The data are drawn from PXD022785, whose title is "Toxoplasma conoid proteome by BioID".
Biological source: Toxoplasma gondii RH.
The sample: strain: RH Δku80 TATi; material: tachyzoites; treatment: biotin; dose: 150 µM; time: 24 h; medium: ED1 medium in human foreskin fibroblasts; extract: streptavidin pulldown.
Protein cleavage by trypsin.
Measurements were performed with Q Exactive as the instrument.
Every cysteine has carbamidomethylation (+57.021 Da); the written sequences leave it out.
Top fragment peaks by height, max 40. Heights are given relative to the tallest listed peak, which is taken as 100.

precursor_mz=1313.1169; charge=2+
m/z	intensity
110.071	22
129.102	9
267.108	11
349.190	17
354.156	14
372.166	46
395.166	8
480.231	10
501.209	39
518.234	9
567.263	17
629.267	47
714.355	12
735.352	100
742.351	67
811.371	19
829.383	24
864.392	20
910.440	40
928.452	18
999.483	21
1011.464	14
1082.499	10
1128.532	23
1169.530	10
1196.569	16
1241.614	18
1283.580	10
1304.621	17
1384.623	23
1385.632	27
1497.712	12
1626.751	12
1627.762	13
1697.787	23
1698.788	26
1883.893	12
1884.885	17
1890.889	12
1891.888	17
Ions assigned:
m/z 110.071: immonium H
m/z 129.102: y1-H2O
m/z 267.108: internal HE
m/z 349.190: y3
m/z 354.156: b3-H2O
m/z 372.166: b3
m/z 395.166: internal HEQ
m/z 480.231: y4
m/z 501.209: b4
m/z 567.263: y5
m/z 629.267: b5
m/z 714.355: a6
m/z 735.352: y7
m/z 742.351: b6
m/z 811.371: b7-H2O
m/z 829.383: b7
m/z 864.392: y8
m/z 910.440: b8-H2O
m/z 928.452: b8
m/z 999.483: b9
m/z 1011.464: y9
m/z 1082.499: y10
m/z 1128.532: b10
m/z 1169.530: y11
m/z 1241.614: b11
m/z 1283.580: y12
m/z 1384.623: y13
m/z 1385.632: y13 iso1
m/z 1497.712: y14
m/z 1626.751: y15
m/z 1627.762: y15 iso1
m/z 1697.787: y16
m/z 1698.788: y16 iso1
m/z 1883.893: y18
m/z 1884.885: y18 iso1
m/z 1890.889: b17
m/z 1891.888: b17 iso1
Ranked matches: {"AYHEQLSVAEITNSAFEPASMMAK": "99%"}
PTMs: none; Precursor mass error: -2.2 ppm; Bonds covered: 18 of 23; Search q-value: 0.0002; From protein: Tubulin alpha chain (P10873); Species: Toxoplasma gondii; Neutral mass: 2624.219 Da; Residues whose order the peaks leave open: A1-H3, P18-A19, M22-K24